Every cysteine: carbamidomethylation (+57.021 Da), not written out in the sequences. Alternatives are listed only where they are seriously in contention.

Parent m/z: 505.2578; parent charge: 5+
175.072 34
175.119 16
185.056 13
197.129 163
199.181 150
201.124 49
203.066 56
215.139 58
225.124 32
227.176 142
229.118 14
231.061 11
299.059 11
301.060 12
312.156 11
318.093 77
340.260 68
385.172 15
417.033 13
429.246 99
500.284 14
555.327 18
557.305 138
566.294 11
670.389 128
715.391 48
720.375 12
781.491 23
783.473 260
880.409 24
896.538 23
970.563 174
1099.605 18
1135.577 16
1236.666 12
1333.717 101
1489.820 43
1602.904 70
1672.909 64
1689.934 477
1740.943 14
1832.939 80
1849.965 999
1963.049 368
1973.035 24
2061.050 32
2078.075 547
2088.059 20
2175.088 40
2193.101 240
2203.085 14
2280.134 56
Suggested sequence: ELSDDLCSLRPHEVRPVLACR
Estimated confidence: secure, 99%
Other possibilities: none
Chemical formula: C105H176N34O34S2 | Bonds covered: 14 of 20 | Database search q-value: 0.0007 | Protein's organism: Enterobacter cloacae | Measured neutral mass: 2521.253 Da | Order not shown by the fragments: E1-L2, V14-R15, P16-C20
Annotated peaks:
1849.965 → y15+
2078.075 → y17+
1689.934 → y14+
1963.049 → y16+
2193.101 → y18+
970.563 → y8+
197.129 → internal-PV
1333.717 → y11+
1832.939 → y15-NH3+
318.093 → internal-SDD
1602.904 → y13+
1672.909 → y14-NH3+
215.139 → a2+
2280.134 → y19+
203.066 → internal-SD
201.124 → internal-LS
715.391 → y6+
1489.820 → y12+
2175.088 → y18-H2O+
175.072 → internal-SD-CO
225.124 → b2-H2O+
2061.050 → y17-NH3+
1099.605 → y9+
175.119 → y1+
229.118 → internal-DL
185.056 → internal-SD-H2O
1236.666 → y10+
231.061 → internal-DD
312.156 → b3-H2O+

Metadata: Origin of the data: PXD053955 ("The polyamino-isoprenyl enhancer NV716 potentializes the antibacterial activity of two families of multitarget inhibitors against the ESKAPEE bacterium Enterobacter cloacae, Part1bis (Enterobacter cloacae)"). The sample comes from Enterobacter cloacae. The sample: strain: ATCC 23355; material: cell lysate; extract: streptavidin enrichment of click-labelled proteins. The digest was prepared with trypsin. Acquisition instrument: Q Exactive Plus. The peak lists were processed by MaxQuant, which moves fragments of known charge to their 1+ m/z.